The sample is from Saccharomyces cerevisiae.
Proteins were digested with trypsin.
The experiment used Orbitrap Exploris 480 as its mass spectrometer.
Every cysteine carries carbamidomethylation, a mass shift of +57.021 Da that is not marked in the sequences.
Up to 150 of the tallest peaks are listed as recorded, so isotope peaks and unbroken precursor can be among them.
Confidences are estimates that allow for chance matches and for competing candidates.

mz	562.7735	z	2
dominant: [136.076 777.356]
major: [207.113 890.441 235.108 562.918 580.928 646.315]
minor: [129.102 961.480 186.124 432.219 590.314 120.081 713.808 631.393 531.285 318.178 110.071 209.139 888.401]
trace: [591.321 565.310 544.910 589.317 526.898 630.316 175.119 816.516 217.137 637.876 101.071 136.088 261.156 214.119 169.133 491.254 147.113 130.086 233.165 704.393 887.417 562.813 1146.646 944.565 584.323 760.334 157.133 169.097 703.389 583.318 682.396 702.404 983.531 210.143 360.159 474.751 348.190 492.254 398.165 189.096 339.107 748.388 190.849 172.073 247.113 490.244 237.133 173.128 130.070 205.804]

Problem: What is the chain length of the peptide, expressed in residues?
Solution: Residues: 10.

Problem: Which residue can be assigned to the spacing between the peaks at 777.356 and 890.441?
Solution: A residue mass of 113.084, that of leucine or isoleucine (L/I), matches the observed gap of 113.085.

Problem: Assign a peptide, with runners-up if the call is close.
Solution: YAIMDVNGNK
Confidence: high
Not ruled out: none in contention

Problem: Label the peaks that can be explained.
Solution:
- y1-18, 129.102
- y1-17, 130.086
- imm Y, 136.076
- y1, 147.113
- int NG, 172.073
- int VN-28, 186.124
- a2, 207.113
- int VN, 214.119
- b2, 235.108
- y2, 261.156
- y3, 318.178
- b3, 348.190
- int IMD, 360.159
- y4, 432.219
- y5, 531.285
- y6, 646.315
- y7-17, 760.334
- y7, 777.356
- y8, 890.441
- y9, 961.480

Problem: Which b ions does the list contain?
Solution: b2 and b3.

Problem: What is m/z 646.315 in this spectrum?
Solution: The signal at m/z 646.315 corresponds to y6, namely the last 6 residues (DVNGNK), charge 1+.

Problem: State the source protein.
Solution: Altered inheritance rate of mitochondria protein 25 (AIM25, P47140), residues 102 to 111.

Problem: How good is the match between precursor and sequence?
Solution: Since the calculated m/z is 562.7739, the error works out to -0.7 ppm.